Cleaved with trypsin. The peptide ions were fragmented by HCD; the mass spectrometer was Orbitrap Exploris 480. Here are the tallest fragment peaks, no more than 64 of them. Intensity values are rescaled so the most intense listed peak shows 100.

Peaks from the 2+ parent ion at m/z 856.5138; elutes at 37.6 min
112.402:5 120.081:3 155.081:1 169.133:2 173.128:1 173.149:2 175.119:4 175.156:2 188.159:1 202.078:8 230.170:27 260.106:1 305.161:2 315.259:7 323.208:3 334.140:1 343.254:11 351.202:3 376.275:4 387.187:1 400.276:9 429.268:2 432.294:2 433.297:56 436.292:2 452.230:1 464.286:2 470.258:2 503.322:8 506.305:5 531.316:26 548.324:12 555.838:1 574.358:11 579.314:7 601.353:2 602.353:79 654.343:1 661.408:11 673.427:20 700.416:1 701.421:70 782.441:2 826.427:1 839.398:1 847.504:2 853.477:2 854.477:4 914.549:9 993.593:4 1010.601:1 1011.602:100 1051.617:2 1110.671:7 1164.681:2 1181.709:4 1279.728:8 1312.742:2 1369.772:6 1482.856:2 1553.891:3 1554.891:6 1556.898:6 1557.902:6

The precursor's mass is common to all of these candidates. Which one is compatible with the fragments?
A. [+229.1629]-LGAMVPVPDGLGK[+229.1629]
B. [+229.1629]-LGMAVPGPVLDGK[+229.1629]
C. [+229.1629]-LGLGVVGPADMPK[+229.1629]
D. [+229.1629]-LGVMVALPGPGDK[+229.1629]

B, which is [+229.1629]-LGMAVPGPVLDGK[+229.1629]. Matched ions (b and y): 14 for A, 20 for B, 5 for C and 7 for D.

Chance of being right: 0.99
Fragment ions: 1011.602 is y8; 602.353 is b4; 701.421 is b5; 433.297 is y2; 230.170 is whole tag; 531.316 is b3; 673.427 is a5; 548.324 is y3; 343.254 is b1; 661.408 is y4; 574.358 is a4; 400.276 is b2; 914.549 is y7; 503.322 is a3; 1279.728 is b11; 315.259 is a1; 1110.671 is y9; 579.314 is internal PGPVLD; 1369.772 is y12; 506.305 is y8^2; 376.275 is y1; 1181.709 is y10; 993.593 is y8-18; 351.202 is internal VPGP; 464.286 is internal PGPVL; 1051.617 is b9; 847.504 is precursor-18^2; 429.268 is y6^2; 1312.742 is y11; 155.081 is internal PG; 555.838 is y9^2; 260.106 is internal GMA